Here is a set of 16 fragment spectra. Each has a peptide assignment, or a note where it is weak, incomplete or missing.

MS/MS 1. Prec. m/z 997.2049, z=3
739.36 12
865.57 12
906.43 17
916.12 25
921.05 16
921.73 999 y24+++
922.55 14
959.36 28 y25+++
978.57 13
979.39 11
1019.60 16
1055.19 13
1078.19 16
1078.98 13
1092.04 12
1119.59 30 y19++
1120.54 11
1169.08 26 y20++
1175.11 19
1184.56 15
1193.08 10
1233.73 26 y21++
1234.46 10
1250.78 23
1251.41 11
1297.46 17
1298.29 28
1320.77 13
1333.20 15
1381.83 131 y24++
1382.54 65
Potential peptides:
#1 ILPAQEVEALIAEYEKQEAFLEAQKK selected as M+1 (0.90)

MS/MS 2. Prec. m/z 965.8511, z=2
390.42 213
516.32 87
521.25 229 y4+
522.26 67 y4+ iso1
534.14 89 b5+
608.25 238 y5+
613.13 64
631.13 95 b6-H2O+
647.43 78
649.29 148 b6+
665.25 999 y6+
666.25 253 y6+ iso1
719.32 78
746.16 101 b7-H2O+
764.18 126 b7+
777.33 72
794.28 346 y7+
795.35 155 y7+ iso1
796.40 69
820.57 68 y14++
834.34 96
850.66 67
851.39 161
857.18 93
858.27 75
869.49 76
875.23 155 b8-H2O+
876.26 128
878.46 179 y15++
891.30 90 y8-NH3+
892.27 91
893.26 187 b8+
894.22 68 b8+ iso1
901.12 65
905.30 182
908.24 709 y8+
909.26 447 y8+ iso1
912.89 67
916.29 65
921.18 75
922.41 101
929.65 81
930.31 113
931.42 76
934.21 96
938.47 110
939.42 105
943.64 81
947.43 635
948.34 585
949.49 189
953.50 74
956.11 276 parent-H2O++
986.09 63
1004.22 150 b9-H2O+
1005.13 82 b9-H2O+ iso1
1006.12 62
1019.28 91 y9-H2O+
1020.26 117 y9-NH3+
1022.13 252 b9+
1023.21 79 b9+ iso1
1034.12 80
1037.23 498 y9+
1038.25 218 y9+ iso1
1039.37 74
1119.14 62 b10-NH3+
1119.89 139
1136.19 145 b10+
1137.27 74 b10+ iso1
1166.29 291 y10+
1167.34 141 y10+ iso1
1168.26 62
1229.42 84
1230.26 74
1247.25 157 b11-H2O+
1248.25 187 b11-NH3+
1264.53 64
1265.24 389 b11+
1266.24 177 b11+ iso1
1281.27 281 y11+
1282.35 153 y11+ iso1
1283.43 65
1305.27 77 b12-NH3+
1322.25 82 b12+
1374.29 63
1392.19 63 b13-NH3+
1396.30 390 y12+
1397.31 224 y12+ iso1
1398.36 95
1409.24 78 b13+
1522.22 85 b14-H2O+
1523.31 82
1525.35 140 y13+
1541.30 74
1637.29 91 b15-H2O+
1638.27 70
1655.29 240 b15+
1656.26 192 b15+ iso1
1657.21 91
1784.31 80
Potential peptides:
#1 SSDDEDDEENEGSMDQK selected as M+1 (0.99)

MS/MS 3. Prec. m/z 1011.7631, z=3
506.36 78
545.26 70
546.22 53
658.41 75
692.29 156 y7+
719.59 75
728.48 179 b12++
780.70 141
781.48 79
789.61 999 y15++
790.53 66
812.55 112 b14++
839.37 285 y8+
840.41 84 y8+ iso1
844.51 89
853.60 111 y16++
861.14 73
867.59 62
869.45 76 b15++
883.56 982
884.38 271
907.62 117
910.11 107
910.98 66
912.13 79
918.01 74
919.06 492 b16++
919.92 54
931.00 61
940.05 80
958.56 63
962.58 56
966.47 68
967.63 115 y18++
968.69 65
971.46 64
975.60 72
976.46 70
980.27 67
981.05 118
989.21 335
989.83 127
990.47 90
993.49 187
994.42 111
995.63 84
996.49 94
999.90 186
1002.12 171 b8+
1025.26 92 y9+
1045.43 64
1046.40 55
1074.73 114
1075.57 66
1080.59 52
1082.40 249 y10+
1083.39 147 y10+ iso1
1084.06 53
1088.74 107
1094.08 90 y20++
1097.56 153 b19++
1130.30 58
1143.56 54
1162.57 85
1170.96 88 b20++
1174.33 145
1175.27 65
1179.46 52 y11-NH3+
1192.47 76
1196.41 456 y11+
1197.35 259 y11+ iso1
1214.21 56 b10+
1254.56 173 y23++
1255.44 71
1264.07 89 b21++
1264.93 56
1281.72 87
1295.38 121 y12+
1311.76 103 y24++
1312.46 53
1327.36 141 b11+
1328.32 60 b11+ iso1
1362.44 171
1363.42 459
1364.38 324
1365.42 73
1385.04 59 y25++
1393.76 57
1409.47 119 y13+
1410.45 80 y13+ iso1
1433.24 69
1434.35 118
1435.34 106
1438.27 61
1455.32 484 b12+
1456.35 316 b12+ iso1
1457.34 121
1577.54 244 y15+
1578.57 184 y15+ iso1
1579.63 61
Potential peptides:
#1 C[Methylthio]NFNGC[Methylthio]DRPDLQPANVNGWFWSGSGAK selected as M+1 (0.99)

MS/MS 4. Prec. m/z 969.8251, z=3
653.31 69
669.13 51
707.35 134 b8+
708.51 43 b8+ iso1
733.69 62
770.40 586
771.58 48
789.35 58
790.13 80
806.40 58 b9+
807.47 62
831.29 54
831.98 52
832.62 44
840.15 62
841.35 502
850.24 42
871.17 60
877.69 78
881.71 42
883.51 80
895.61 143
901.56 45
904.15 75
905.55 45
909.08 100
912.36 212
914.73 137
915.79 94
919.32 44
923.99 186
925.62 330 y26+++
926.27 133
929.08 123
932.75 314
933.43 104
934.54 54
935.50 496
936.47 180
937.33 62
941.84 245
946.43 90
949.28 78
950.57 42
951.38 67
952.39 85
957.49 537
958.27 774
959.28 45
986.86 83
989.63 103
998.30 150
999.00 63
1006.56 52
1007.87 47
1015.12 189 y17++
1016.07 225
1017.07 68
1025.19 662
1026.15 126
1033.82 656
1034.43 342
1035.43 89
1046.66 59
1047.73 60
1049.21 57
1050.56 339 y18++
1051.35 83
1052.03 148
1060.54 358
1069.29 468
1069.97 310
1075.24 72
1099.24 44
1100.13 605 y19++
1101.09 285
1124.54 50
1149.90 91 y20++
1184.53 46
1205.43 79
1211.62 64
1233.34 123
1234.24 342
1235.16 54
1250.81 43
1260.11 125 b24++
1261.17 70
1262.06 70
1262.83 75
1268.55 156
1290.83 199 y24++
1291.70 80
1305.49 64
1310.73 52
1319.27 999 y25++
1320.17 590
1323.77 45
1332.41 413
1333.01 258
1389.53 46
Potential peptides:
#1 MHGGGPAVVAGTPLPEEYRQENLDLVR selected as M+2 (0.99)

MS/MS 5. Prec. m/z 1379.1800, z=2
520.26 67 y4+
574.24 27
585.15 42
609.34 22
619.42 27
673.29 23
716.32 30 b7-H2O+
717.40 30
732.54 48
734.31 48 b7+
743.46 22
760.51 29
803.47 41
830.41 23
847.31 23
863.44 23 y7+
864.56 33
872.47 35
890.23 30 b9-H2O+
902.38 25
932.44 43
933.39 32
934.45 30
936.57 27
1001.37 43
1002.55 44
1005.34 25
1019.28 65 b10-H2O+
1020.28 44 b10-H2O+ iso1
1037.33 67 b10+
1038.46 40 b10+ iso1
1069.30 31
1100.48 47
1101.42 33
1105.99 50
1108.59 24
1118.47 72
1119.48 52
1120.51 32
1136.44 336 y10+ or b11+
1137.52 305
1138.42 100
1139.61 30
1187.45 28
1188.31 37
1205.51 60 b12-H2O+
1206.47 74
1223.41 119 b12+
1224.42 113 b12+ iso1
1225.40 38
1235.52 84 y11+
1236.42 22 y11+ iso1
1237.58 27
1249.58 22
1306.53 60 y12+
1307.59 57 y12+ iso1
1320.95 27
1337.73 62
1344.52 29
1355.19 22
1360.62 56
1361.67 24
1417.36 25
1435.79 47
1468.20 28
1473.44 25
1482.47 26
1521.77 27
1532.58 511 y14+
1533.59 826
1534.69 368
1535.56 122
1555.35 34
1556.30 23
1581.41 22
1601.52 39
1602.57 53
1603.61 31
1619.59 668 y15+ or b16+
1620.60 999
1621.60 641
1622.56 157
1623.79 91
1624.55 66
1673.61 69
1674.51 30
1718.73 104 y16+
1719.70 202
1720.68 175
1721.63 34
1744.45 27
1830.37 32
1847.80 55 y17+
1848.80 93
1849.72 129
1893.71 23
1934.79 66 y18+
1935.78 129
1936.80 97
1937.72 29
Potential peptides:
#1 EFVSSAISSEVSPEAVSDAMLVELMK selected as M+2 (0.99)

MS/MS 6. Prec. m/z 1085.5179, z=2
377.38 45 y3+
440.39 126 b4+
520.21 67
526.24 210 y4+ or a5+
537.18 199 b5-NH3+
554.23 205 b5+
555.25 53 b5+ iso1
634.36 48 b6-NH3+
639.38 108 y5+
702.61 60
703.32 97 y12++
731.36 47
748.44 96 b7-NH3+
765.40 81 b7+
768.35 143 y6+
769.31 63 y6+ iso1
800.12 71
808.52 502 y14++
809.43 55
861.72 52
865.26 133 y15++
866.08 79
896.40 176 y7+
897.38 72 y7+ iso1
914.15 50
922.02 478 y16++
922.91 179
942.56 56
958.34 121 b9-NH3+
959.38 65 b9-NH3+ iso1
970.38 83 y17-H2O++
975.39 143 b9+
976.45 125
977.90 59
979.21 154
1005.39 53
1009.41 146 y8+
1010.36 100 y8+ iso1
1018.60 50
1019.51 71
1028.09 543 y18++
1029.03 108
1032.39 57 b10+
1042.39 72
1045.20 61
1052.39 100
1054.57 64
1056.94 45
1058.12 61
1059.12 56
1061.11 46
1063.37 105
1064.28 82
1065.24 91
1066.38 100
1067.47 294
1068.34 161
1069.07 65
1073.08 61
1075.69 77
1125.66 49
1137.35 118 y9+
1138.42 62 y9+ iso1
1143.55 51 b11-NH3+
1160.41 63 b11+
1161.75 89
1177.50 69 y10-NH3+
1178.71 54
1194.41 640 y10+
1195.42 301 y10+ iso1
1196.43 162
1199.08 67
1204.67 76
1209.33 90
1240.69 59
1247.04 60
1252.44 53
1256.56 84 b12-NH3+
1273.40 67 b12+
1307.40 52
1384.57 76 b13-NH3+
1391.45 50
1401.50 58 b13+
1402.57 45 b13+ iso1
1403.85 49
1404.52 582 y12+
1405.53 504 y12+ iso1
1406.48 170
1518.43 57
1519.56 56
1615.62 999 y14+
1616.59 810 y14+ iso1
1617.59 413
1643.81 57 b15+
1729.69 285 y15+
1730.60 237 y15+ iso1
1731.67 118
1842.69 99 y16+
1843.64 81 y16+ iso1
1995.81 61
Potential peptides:
#1 NPDLNPNPIGQLQELC[Methylthio]MAR selected as M+1 (0.99)

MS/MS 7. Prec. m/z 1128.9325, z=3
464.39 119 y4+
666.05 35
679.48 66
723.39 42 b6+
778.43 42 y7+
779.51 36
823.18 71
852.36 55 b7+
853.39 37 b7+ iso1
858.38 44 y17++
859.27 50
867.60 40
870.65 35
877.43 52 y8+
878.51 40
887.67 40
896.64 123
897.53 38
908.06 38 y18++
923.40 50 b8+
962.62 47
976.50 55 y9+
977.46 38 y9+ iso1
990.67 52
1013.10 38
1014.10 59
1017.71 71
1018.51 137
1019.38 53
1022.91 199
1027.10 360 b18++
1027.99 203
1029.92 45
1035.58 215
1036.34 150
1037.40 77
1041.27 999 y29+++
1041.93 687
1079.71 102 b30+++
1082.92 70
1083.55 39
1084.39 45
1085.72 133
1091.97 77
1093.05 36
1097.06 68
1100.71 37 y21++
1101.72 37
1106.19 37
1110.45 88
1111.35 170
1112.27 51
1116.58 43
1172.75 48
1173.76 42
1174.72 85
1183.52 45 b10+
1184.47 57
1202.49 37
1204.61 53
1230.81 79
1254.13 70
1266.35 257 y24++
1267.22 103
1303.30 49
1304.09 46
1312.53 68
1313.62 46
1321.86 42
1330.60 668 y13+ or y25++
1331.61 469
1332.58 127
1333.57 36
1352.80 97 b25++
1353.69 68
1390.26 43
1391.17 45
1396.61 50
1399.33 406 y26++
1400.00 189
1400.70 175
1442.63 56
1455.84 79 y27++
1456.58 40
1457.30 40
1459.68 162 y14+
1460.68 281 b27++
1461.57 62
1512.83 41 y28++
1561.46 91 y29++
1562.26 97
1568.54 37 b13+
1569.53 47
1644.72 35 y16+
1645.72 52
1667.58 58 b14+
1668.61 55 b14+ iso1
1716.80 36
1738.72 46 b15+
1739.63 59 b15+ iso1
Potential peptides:
#1 FNPNLHEALFQQEVAGKEPGTVVVVSKPGYK selected as M+2 (0.85)
#2 FN[Deamidated]PNLHEALFQQEVAGKEPGTVVVVSKPGYK selected as M+1 (0.10)
The extra dalton could be deamidation or an isotope peak.

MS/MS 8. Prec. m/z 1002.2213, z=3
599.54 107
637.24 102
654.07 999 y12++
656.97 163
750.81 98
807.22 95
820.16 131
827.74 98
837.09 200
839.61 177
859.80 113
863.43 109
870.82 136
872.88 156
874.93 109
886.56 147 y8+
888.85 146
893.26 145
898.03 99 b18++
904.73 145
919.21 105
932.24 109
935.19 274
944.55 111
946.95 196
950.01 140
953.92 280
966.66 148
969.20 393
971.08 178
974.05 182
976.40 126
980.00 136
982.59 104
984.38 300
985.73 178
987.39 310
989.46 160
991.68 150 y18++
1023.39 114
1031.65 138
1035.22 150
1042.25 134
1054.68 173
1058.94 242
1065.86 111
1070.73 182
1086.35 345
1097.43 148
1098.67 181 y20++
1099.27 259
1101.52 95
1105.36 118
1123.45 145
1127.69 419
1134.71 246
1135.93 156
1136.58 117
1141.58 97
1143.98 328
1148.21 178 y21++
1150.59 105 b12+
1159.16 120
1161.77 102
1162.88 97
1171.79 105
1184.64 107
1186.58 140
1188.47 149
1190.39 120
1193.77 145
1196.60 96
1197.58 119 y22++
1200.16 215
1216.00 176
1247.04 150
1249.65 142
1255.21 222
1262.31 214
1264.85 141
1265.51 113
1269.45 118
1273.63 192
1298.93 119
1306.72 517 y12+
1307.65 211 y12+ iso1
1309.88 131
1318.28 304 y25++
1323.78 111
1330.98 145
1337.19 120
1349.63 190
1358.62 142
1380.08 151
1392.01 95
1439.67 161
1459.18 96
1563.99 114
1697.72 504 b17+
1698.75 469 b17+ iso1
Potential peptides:
#1 VVAVIGAVVDVQFDGDLPPILNALEVANR selected as M+1 (0.45)
#2 none of these (0.55)

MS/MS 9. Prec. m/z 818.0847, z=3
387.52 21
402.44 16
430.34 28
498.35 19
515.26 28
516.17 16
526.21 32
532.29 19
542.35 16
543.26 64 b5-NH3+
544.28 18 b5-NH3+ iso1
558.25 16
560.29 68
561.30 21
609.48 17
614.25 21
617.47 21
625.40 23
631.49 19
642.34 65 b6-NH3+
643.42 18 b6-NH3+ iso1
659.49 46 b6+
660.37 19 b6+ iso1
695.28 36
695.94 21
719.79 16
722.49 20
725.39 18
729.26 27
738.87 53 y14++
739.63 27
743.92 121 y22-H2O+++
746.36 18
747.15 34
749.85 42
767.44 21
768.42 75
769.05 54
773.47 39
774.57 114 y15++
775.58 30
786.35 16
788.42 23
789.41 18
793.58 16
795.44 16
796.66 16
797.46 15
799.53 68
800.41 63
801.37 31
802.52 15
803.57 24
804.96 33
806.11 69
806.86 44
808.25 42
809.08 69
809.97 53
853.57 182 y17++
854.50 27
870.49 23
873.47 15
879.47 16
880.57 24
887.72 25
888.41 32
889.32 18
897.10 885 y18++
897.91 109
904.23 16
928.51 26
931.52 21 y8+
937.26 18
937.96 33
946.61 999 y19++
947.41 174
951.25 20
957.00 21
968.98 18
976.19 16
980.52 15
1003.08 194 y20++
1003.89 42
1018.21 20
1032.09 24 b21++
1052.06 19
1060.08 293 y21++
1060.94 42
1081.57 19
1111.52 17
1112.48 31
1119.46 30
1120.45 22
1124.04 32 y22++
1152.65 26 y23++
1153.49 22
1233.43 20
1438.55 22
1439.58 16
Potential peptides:
#1 FGQNLVSSAASGVNTSGLEKDLEK selected as M+1 (0.95)

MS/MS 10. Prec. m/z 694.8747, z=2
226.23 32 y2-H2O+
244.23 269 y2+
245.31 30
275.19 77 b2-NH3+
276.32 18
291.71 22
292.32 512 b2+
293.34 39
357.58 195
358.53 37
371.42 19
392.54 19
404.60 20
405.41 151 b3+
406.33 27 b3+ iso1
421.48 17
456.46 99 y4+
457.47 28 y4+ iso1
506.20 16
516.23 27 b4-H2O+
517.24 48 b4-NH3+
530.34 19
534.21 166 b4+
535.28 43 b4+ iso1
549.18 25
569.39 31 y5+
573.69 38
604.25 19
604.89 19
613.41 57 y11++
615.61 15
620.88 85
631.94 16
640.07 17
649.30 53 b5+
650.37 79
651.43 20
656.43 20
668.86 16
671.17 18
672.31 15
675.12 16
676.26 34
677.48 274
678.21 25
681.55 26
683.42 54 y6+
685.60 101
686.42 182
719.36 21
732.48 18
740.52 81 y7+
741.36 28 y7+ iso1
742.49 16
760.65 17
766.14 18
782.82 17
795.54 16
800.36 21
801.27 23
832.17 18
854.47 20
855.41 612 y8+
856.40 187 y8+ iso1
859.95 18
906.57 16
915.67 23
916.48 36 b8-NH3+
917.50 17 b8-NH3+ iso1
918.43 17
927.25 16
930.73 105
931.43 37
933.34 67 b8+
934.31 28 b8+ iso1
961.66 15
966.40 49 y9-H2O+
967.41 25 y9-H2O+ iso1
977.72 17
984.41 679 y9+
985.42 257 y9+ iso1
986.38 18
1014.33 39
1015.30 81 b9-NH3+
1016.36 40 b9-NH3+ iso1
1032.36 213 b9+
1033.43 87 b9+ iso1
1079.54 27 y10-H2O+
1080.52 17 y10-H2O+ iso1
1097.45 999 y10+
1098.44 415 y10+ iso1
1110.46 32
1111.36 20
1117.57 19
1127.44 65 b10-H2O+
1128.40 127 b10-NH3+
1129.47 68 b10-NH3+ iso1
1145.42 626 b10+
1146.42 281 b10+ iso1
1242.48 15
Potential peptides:
#1 YQIEN[Deamidated]GNIVIPK (0.99)

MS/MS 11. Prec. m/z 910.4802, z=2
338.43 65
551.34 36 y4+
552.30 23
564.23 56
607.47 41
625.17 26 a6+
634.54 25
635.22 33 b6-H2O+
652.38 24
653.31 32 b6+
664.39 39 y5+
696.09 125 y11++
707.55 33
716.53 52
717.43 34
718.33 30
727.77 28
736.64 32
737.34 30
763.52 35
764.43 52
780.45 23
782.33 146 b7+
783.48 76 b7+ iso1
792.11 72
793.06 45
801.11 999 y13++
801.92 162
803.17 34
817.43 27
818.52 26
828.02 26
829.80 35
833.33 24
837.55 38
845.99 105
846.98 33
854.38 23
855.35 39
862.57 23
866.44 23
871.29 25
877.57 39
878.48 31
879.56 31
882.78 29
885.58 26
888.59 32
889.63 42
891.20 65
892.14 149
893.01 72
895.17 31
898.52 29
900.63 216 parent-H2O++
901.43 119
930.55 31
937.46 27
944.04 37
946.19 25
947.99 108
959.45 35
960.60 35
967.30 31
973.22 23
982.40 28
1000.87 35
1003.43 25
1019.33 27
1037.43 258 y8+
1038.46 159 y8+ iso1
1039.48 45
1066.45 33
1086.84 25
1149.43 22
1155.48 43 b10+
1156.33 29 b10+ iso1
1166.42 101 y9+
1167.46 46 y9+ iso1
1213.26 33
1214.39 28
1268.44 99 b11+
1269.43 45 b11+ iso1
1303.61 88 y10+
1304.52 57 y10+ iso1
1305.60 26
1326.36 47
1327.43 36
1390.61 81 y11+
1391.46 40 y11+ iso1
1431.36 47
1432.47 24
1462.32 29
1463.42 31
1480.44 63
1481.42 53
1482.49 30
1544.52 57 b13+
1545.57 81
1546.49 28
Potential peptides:
#1 SMPLSHEPFEIYLKK selected as M+1 (0.99)

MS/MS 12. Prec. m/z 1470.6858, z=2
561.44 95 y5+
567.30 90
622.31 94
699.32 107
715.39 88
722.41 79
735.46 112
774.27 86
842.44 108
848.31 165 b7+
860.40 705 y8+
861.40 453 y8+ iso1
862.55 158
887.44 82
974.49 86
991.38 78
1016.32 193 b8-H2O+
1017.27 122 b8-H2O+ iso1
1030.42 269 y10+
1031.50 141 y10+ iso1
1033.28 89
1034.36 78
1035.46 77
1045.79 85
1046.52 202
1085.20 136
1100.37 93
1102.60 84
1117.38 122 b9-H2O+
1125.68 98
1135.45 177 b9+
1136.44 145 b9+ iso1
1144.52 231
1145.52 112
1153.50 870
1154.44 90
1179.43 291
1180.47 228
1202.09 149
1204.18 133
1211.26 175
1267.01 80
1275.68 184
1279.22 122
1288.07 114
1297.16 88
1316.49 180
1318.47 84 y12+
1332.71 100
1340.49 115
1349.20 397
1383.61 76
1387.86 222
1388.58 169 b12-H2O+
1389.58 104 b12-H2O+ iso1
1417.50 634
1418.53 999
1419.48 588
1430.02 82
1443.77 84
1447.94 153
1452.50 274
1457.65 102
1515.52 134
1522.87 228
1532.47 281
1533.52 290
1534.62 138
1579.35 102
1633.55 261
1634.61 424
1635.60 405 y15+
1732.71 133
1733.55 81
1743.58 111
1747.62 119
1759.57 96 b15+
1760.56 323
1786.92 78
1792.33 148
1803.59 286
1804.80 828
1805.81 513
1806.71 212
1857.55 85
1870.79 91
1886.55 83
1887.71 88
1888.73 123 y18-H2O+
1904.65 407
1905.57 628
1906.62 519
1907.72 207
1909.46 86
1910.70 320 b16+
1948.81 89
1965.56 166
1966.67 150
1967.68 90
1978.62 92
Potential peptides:
#1 IEFEDTLWTGLTDTHC[Trioxidation]GLPMALTAEK (0.90)

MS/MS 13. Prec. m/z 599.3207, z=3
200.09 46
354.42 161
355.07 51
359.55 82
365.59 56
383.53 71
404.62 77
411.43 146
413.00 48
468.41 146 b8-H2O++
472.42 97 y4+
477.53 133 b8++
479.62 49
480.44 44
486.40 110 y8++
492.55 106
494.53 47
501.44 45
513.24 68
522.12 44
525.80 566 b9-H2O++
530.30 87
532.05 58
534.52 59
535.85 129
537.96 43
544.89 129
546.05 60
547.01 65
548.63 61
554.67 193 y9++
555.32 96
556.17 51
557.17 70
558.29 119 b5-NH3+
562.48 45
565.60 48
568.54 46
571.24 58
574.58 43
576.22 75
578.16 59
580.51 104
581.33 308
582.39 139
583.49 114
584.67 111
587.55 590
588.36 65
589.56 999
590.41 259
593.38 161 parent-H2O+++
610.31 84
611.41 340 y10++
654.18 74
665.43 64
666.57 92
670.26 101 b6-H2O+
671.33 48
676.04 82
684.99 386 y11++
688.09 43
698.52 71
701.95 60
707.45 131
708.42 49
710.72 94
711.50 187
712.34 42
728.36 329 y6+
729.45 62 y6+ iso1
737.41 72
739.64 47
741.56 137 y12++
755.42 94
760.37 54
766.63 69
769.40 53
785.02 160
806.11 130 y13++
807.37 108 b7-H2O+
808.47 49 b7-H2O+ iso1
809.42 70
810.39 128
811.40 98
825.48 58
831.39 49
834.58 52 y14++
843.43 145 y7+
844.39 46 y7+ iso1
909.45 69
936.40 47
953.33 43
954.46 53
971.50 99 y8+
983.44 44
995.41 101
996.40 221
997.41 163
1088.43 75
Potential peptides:
#1 QGELFLHQN[Deamidated]QQLLAR (0.45)
#2 QGELFLHQNQ[Deamidated]QLLAR (0.35)
#3 QGELFLHQNQQ[Deamidated]LLAR (0.15)
Same sequence; the site is what is uncertain.

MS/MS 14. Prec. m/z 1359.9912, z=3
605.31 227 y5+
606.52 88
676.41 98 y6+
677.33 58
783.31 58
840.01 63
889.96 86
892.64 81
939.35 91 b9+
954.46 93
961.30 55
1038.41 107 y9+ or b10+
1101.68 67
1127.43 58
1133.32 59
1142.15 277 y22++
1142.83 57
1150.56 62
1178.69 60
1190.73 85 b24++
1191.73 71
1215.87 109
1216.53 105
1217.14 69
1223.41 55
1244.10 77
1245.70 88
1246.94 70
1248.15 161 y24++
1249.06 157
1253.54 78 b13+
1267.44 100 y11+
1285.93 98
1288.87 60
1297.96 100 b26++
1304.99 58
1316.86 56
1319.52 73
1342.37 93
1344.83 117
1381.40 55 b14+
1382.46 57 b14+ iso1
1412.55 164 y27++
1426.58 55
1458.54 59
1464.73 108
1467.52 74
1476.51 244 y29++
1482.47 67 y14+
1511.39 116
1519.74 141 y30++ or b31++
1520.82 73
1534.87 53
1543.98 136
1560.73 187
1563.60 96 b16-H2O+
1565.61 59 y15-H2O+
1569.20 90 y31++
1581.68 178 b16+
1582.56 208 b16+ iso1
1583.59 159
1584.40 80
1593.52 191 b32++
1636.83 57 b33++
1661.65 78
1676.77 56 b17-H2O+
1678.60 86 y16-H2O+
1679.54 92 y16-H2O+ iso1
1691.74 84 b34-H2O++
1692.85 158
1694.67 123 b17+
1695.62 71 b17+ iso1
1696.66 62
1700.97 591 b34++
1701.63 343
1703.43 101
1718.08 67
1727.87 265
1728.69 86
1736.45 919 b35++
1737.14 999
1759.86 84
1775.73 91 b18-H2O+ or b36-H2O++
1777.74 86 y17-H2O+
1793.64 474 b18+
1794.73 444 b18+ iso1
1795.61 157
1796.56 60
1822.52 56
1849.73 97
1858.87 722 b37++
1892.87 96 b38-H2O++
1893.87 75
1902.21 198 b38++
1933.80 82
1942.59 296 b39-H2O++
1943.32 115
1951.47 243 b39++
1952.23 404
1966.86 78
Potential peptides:
#1 LC[Methylthio]GSGFQSIVSGAQSILVGDSEVVLTGGTDNM[Oxidation]SQAPFSVR selected as M+2 (0.90)

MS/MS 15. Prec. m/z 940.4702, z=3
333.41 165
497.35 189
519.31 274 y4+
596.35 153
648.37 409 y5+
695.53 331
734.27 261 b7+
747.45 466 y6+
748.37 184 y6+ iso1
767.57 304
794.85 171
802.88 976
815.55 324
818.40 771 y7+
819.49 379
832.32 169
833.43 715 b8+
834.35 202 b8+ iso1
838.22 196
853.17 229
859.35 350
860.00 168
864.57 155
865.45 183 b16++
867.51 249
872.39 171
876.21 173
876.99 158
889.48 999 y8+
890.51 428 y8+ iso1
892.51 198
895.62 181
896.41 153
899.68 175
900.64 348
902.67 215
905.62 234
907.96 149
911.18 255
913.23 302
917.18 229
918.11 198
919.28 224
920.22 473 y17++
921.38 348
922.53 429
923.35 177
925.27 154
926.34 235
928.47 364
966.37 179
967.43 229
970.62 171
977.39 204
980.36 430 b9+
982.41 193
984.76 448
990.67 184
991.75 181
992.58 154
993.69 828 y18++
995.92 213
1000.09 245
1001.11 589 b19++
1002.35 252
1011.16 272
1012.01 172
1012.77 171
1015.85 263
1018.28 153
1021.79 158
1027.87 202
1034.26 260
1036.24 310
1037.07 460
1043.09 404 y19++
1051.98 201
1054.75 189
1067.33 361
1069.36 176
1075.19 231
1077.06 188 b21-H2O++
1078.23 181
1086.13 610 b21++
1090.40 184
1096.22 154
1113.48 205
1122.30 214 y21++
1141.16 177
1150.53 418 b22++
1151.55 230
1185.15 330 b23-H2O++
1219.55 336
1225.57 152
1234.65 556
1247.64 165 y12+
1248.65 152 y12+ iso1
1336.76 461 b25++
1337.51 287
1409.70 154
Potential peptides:
#1 GEFLESAVFSNNLYGTSLAAVESVWK selected as M+1 (0.98)

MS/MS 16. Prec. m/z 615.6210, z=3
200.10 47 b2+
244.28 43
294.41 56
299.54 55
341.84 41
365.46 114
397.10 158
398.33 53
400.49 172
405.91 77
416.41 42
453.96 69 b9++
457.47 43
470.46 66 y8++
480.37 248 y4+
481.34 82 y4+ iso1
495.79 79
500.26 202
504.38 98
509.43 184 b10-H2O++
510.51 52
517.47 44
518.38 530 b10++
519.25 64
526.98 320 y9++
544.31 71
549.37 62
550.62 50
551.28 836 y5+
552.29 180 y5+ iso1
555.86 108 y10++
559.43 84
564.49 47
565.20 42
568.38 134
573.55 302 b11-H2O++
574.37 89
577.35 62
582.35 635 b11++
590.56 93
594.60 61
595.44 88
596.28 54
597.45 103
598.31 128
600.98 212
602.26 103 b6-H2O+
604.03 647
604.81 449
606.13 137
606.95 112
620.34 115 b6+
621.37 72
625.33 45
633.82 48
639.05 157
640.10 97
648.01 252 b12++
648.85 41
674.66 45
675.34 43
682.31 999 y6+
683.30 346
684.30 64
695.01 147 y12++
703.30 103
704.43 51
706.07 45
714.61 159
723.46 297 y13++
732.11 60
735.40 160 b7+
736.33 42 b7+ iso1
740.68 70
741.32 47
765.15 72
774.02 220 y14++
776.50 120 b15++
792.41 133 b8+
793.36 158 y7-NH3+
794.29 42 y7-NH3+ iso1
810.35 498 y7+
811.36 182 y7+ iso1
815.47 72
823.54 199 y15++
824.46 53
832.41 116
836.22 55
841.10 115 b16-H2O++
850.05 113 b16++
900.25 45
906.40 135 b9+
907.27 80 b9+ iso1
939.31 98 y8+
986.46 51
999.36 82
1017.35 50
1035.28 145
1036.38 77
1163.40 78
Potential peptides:
#1 AKVTGYN[Deamidated]GNEQMADAFK (0.98)

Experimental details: The specimen is from Bemisia tabaci. Recorded for this sample: material: whole adult insects; medium: cotton seedlings. Peptides were produced with trypsin as the protease. Instrument for these spectra: LTQ Orbitrap Velos. The fragment scans are low resolution (about ±0.5 m/z).